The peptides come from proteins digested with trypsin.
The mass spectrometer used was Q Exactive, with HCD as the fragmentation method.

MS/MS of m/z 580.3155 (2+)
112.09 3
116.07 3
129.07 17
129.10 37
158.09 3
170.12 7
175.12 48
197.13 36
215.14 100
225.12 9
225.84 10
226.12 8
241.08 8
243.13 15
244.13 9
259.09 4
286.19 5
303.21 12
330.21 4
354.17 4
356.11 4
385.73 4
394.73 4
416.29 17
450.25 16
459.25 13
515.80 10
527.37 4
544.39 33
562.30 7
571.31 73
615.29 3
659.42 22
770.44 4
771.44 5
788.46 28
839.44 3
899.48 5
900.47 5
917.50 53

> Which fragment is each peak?
175.12 y1, 303.21 y2, 416.29 y3, 544.39 y4, 659.42 y5, 330.21 y5^2+, 788.46 y6, 394.73 y6^2+, 917.50 y7, 459.25 y7^2+, 515.80 y8^2+, 243.13 b2, 158.09 y1-NH3, 286.19 y2-NH3, 527.37 y4-NH3, 770.44 y6-H2O, 771.44 y6-NH3, 385.73 y6-H2O^2+, 900.47 y7-NH3, 450.25 y7-H2O^2+, 225.12 b2-H2O, 354.17 b3-H2O, 215.14 a2, 571.31 precursor-H2O^2+, 241.08 int(EE-H2O), 244.13 int(DK), 259.09 int(EE), 112.09 imm R-NH3

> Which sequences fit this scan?
EIEEDKLKR (confidence 0.99)